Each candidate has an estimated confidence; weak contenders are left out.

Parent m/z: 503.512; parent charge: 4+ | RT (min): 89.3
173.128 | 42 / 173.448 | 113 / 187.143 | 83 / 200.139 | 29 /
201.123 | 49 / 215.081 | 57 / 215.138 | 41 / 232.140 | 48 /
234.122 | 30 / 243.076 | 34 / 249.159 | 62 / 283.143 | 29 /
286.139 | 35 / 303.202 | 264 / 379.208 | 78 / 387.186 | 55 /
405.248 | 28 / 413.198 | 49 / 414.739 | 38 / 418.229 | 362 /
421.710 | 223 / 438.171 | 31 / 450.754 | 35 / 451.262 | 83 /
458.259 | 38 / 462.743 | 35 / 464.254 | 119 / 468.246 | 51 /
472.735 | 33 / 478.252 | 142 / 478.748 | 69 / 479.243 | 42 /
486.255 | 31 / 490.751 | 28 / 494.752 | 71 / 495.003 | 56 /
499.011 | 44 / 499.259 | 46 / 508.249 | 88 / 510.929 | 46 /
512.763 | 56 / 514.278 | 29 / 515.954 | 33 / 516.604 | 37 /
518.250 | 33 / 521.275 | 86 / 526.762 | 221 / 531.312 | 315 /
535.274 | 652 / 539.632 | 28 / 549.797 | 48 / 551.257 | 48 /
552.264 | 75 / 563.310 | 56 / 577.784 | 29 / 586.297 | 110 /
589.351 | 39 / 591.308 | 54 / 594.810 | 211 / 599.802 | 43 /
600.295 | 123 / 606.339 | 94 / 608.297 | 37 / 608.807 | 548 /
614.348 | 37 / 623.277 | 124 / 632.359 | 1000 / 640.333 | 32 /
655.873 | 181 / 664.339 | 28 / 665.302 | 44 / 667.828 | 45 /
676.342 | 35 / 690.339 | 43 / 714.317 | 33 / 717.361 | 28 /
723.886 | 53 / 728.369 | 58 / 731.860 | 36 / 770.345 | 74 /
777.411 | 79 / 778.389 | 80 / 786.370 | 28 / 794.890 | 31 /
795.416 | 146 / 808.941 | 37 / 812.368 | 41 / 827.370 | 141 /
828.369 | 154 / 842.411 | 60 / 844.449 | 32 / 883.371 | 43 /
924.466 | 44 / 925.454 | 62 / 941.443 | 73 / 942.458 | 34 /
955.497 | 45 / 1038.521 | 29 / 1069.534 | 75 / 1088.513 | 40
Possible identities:
1. KYIADHNINFYTIDGVK (confidence 0.99)
PTMs: none | Theoretical neutral mass: 2010.0211 Da | Bonds covered: 11 of 16 | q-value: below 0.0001 | Measured neutral mass: 2010.019 Da
Ion assignments: 187.143 = internal-TI-CO, 215.138 = internal-TI, 286.139 = internal-IDG, 303.202 = y3, 387.186 = internal-TIDG, 405.248 = b3, 413.198 = b7-NH3(2+), 418.229 = y4, 421.710 = b7(2+), 438.171 = internal-ADHN, 462.743 = y8-H2O(2+), 478.252 = b8(2+), 499.011 = precursor-H2O(4+), 499.259 = precursor-NH3(4+), 526.762 = b9-NH3(2+), 531.312 = y5, 535.274 = b9(2+), 591.308 = b5, 599.802 = b10-H2O(2+), 600.295 = b10-NH3(2+), 608.807 = b10(2+), 614.348 = y6-H2O, 632.359 = y6, 690.339 = b11(2+), 728.369 = b6, 731.860 = b12-H2O(2+), 777.411 = y7-H2O, 778.389 = y7-NH3, 794.890 = y14-H2O(2+), 795.416 = y7, 842.411 = b7, 955.497 = b8, 1038.521 = y9-H2O, 1069.534 = b9

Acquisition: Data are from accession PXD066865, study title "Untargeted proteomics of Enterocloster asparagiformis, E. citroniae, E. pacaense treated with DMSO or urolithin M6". The sample: material: cell lysate; treatment: vehicle (DMSO); time: 4 h. Peptides were generated by digestion with trypsin. The mass spectrometer was Orbitrap Fusion.